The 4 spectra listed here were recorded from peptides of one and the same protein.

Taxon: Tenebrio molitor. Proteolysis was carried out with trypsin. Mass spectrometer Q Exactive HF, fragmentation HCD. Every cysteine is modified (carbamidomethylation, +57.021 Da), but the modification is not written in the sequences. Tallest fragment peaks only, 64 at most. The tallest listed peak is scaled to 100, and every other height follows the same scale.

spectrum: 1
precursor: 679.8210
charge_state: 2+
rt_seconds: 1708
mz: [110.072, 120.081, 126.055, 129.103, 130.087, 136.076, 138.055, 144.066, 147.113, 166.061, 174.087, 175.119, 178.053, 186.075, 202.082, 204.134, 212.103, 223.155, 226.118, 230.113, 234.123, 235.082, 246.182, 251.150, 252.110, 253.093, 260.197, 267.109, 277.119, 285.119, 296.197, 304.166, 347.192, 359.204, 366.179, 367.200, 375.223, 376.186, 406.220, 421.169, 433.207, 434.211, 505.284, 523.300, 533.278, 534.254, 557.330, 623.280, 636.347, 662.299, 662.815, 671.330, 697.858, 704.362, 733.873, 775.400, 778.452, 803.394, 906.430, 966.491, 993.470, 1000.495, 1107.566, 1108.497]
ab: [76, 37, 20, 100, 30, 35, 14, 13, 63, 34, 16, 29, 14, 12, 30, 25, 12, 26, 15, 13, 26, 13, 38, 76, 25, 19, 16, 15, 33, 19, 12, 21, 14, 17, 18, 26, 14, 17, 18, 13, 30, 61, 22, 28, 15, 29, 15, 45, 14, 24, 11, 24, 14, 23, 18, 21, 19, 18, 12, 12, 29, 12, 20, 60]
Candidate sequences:
1. LHDSMAGLGTNDK (99%)
Matched peaks: 110.072 imm H, 129.103 y1-H2O, 130.087 y1-NH3, 147.113 y1, 223.155 a2, 251.150 b2, 366.179 b3, 376.186 y3, 534.254 y5, 623.280 y12++, 704.362 y7, 775.400 y8, 906.430 y9, 993.470 y10, 1108.497 y11

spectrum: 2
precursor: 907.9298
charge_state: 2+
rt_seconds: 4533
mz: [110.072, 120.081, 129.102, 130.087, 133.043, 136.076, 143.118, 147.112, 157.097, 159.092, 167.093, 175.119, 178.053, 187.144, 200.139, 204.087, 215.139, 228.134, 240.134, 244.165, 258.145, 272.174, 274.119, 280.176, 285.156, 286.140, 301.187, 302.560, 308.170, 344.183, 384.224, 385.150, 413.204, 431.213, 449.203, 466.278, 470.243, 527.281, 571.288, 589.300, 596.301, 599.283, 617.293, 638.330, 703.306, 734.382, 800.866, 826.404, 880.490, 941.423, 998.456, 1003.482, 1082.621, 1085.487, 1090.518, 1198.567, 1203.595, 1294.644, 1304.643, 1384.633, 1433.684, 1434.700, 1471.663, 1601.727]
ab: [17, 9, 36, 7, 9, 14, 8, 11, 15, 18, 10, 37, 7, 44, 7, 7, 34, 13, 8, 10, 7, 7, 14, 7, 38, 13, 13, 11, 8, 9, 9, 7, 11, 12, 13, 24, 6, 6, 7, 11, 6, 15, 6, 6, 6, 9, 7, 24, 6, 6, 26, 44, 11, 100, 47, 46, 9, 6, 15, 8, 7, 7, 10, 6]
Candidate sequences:
1. TLESWISGDTSGDYKR (99%)
Matched peaks: 136.076 imm Y, 159.092 imm W, 175.119 y1, 187.144 a2, 215.139 b2, 240.134 int ISG-H2O, 258.145 int ISG, 274.119 int SW, 344.183 b3, 413.204 b4-H2O, 431.213 b4, 466.278 y3, 589.300 a5, 599.283 b5-H2O, 617.293 b5, 638.330 y5, 800.866 y14++, 826.404 y7, 941.423 y8, 998.456 y9, 1085.487 y10, 1090.518 b10, 1198.567 y11, 1384.633 y12, 1471.663 y13

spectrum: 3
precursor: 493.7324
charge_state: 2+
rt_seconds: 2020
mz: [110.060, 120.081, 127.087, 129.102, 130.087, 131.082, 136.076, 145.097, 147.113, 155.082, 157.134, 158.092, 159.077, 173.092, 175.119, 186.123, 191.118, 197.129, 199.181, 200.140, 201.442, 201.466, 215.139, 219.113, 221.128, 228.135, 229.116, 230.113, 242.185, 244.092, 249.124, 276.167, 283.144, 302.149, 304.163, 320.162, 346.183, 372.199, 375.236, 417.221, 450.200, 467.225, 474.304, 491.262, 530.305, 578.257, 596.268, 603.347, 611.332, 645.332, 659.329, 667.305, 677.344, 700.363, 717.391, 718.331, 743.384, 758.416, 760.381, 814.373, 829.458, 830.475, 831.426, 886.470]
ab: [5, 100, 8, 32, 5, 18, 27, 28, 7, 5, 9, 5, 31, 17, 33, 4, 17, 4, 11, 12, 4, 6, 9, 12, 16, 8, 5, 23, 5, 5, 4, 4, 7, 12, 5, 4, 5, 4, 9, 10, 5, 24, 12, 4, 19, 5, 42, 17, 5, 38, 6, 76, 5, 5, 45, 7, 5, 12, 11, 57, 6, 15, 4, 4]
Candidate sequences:
1. ATFAEYER (99%)
Matched peaks: 120.081 imm F, 136.076 imm Y, 145.097 a2, 155.082 b2-H2O, 158.092 y1-NH3, 173.092 b2, 175.119 y1, 191.118 int FA-CO, 219.113 int FA, 221.128 int TF-CO, 249.124 int TF, 302.149 b3-H2O, 304.163 y2, 320.162 b3, 450.200 y3-NH3, 467.225 y3, 578.257 y4-H2O, 596.268 y4, 667.305 y5, 814.373 y6

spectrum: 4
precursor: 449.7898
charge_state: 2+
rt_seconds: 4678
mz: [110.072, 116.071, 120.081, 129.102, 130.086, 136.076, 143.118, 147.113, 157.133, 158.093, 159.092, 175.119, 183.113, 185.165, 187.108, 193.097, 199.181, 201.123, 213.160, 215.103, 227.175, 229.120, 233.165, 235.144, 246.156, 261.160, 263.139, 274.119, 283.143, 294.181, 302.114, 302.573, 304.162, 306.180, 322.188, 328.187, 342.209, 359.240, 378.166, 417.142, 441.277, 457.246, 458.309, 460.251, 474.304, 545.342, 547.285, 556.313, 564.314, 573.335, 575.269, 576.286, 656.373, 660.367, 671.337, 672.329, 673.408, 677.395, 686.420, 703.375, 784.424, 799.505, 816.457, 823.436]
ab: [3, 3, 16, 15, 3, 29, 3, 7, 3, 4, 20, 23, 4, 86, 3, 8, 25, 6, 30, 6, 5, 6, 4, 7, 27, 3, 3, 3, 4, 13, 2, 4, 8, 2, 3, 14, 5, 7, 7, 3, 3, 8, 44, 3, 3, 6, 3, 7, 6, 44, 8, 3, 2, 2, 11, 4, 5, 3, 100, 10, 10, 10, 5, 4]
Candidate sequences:
1. VIIDVLAR (99%)
Matched peaks: 158.093 y1-NH3, 175.119 y1, 185.165 a2, 187.108 int DV-CO, 199.181 int II-CO, 201.123 int ID-CO, 213.160 b2, 215.103 int DV, 227.175 int II, 229.120 int ID, 246.156 y2, 328.187 int IDV, 359.240 y3, 458.309 y4, 556.313 y5-NH3, 573.335 y5, 686.420 y6, 799.505 y7

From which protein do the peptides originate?
DNA-directed RNA polymerase subunit (GEV33_012226, A0A8J6L3N3).